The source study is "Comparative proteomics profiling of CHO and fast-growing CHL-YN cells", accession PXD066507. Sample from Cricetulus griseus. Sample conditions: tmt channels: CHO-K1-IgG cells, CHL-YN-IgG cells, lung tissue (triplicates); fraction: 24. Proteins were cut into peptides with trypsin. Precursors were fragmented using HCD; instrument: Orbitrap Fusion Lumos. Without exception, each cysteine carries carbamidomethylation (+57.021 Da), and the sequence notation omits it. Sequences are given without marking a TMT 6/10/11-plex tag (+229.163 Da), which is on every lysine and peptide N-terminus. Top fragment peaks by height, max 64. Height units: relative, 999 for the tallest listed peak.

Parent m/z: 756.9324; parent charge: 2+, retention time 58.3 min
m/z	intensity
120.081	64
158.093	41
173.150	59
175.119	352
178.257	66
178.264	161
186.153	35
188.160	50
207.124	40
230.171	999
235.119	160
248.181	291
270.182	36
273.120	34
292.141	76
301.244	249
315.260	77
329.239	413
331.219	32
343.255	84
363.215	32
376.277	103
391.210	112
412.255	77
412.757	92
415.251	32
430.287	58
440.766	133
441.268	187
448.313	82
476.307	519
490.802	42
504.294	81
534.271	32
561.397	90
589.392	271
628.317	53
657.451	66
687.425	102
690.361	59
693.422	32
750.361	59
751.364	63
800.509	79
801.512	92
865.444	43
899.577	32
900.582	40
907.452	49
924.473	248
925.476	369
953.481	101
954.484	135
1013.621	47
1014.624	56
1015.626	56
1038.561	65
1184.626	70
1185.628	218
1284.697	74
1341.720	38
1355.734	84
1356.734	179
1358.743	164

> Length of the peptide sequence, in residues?
Its length is 11 residues.

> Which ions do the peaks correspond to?
175.119 (y1); 534.271 (y4); 690.361 (y6); 924.473 (y8); 1184.626 (y10); 329.239 (b1); 476.307 (b2); 589.392 (b3); 412.255 (b5(2+)); 440.766 (b6(2+)); 158.093 (y1-17); 273.120 (y2-17); 907.452 (y8-17); 301.244 (a1); 448.313 (a2); 561.397 (a3); 270.182 (internal GVI); 292.141 (internal PHG); 391.210 (internal PHGV); 504.294 (internal PHGVI); 120.081 (imm(F)); 230.171 (whole tag)

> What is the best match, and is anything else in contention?
VFIPHGVIMDR, 99%
Probable second peptide in the scan: TVISGLVNHVPLDQM[Oxidation]QNR [z=3] - 430.287 (b2); 687.425 (b5); 800.509 (b6); 899.577 (b7); 1013.621 (b8)